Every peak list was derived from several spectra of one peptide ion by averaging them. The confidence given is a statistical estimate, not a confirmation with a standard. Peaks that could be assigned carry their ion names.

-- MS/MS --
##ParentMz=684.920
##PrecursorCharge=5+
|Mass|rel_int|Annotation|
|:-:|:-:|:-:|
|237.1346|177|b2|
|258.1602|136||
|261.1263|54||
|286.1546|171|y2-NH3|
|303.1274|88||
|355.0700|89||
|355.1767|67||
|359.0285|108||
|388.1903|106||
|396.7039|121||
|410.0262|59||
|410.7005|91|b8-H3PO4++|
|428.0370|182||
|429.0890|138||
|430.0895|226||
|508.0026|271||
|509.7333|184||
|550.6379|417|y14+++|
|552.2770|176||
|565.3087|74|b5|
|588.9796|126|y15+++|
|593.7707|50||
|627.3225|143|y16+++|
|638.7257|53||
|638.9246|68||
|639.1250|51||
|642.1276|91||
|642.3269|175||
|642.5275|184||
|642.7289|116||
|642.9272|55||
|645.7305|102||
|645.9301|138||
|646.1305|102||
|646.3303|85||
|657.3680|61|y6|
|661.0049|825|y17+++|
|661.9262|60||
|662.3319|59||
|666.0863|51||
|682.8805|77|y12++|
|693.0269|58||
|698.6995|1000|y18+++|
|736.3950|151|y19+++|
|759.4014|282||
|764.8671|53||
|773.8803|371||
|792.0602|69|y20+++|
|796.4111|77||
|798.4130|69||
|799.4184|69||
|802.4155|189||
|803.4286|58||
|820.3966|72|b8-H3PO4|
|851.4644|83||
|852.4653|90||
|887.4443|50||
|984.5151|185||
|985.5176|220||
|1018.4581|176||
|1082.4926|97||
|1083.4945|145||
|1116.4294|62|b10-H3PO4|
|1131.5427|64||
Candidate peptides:
1) HVTLNGS[Phospho]EES[Phospho]IITDDERPFVAHRPSAVQR, probability 55%
2) HVTLNGS[Phospho]EESIIT[Phospho]DDERPFVAHRPSAVQR, probability 15%
3) HVT[Phospho]LNGSEES[Phospho]IITDDERPFVAHRPSAVQR, probability 10%
Too few site-determining ions to place the modification firmly.

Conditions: The sample under study is from Escherichia coli. Fragmentation by HCD.